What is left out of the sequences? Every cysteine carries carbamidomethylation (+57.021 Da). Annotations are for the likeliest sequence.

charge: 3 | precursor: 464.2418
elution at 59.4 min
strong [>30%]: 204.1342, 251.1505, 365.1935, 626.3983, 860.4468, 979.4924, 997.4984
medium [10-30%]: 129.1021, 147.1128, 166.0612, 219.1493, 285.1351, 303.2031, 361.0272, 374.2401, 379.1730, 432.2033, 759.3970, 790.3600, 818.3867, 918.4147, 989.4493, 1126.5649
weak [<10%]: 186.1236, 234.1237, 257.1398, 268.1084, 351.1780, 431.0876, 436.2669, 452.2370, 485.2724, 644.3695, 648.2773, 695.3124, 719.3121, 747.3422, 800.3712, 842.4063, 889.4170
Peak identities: 129.1021 is y1-H2O, 147.1128 is y1, 186.1236 is y2-H2O, 204.1342 is y2, 219.1493 is a2, 257.1398 is int(FH-CO), 285.1351 is int(FH), 303.2031 is y3, 374.2401 is y4, 432.2033 is int(FFH), 485.2724 is y5-NH3, 644.3695 is y7, 747.3422 is b6, 759.3970 is y8, 800.3712 is b7-H2O, 818.3867 is b7, 860.4468 is y9, 889.4170 is b8, 979.4924 is y10-H2O, 997.4984 is y10, 1126.5649 is y11-H2O
Candidate sequences:
1) VFFHTDAAQAVGK, probability 0.99
Formula: C64H95N17O18 | Calculated mass: 1389.7041 Da | Precursor error: -0.4 ppm | Explained intensity: 50% | Neutral mass: 1389.704 Da

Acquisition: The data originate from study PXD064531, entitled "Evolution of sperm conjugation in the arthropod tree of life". The sample: organism: Lepyronia quadrangularis; material: spermatostyles (pooled from several males); extract: SDS-PAGE gel slice, in-gel tryptic digest; fraction: gel slice 3. For digestion, trypsin was used. These spectra were measured on Orbitrap Fusion Lumos.